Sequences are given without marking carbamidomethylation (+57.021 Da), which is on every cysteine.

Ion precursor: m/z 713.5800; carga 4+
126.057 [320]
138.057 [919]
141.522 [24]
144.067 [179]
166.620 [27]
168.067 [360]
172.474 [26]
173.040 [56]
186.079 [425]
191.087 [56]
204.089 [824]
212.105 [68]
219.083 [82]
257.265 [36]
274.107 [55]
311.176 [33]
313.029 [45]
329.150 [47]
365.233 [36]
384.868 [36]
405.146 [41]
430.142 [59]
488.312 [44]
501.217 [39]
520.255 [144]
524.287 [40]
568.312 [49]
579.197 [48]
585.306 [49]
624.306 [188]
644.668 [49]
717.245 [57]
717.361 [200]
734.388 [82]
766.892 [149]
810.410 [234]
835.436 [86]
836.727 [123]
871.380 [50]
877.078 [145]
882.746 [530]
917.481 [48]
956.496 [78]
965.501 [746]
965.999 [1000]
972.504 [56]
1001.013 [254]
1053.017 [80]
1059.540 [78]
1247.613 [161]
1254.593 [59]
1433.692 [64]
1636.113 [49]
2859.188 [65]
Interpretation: (+43.01)-SRMSGECAPNVSVSVSTSHTTISGGGSR (0.90)
PTMs: carbamylation on the N-terminus
Formula: C111H187N39O45S2
Calculated monoisotopic mass: 2850.2985 Da
Intensity explained: 41%
From protein: Keratin, type II cytoskeletal 1 (KRT1, P04264)
Residues: 491-518
Protein's organism: Homo sapiens
Measured neutral mass: 2850.291 Da
Peak annotations:
274.107	int SGE
311.176	int PNV
405.146	int MSGE
520.255	y(6)
624.306	y(13)^2
717.361	y(15)^2
734.388	y(8)
766.892	y(16)^2
810.410	y(17)^2
835.436	y(9)
956.496	y(20)-H2O^2
965.501	y(20)^2
965.999	y(20)^2 13C
972.504	y(10)
1001.013	y(21)^2
1059.540	y(11)
1247.613	y(13)
1433.692	y(15)

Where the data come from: Origin (species): Homo sapiens. MS/MS fragmentation: HCD.